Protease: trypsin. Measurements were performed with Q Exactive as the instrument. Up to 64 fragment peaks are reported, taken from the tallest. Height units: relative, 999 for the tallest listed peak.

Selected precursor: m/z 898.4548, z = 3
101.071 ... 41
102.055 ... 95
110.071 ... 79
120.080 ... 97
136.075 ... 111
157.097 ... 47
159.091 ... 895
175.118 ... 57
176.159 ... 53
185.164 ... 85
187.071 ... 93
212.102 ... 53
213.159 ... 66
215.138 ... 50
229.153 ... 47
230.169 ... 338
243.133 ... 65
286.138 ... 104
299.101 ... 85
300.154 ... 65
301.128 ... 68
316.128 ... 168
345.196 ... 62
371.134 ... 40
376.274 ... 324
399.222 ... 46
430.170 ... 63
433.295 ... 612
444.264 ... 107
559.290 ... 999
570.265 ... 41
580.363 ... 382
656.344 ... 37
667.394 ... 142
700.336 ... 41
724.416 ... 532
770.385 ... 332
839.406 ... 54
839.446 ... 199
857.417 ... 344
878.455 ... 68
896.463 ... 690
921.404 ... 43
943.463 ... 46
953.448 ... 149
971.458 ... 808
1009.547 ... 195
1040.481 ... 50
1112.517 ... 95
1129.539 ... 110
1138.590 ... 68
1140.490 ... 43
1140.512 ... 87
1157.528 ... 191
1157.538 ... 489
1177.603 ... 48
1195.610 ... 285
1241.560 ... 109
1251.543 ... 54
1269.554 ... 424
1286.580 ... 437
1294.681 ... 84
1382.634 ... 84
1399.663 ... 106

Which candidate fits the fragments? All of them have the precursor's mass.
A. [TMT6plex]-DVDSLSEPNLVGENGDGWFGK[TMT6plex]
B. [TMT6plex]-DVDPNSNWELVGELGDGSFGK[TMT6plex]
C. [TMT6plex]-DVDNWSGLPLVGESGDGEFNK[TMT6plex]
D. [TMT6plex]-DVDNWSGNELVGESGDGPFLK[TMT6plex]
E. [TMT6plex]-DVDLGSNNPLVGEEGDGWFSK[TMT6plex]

Choice B, [TMT6plex]-DVDPNSNWELVGELGDGSFGK[TMT6plex]. Matching the b and y ions to the spectrum gives 6 for A, 21 for B, 4 for C, 5 for D and 4 for E.

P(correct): 99%
Explained peaks:
102.055 Imm-E
120.080 Imm-F
157.097 int(VG)
159.091 Imm-W
185.164 int(LV-CO)
187.071 int(GE)
212.102 int(PN)
213.159 int(LV)
215.138 int(EL-CO)
230.169 whole tag
243.133 int(EL)
286.138 int(VGE)
300.154 int(GEL)
301.128 int(NW)
316.128 int(WE)
345.196 b1
376.274 y1
399.222 int(ELVG)
430.170 int(NWE)
433.295 y2
444.264 b2
559.290 b3
580.363 y3
656.344 b4
667.394 y4
724.416 y5
770.385 b5
839.406 b6-H2O
839.446 y6
857.417 b6
878.455 y7-H2O
896.463 y7
943.463 a7
953.448 b7-H2O
971.458 b7
1009.547 y8
1129.539 a8
1138.590 y9
1140.512 b8-NH3
1157.538 b8
1177.603 y10-H2O
1195.610 y10
1269.554 b9-NH3
1286.580 b9
1294.681 y11
1382.634 b10-NH3
1399.663 b10